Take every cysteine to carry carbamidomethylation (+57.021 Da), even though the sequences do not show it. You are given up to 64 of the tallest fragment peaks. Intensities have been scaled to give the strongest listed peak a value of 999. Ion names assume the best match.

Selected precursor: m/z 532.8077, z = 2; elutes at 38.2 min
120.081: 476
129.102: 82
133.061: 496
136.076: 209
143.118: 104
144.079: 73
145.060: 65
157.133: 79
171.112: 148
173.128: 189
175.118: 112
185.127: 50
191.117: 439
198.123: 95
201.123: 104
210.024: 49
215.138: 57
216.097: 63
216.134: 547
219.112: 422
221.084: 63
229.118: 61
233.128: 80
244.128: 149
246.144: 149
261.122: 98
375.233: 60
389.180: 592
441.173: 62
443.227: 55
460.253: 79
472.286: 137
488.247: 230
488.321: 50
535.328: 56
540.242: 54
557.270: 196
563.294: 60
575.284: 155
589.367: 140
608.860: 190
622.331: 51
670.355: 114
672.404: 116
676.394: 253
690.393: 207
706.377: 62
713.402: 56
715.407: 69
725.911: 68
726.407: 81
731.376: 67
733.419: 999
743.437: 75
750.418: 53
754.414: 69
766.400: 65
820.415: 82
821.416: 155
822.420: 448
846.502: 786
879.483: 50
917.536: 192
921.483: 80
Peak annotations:
* 120.081 = immonium F
* 175.118 = y1
* 191.117 = a2
* 219.112 = b2
* 375.233 = y3
* 488.321 = y4
* 589.367 = y5
* 676.394 = y6
* 715.407 = y7-H2O
* 733.419 = y7
* 846.502 = y8
* 917.536 = y9
Candidate: FALGSTITVR
Assignment confidence: 99%
Modified residues: none
Formula: C48H81N13O14
Monoisotopic mass: 1063.6026 Da
Cleavages seen: 8 of 9
Measured neutral mass: 1063.601 Da

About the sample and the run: The protein sample was treated with trypsin for digestion. MS2 spectra: HCD, acquired on LTQ Orbitrap Elite.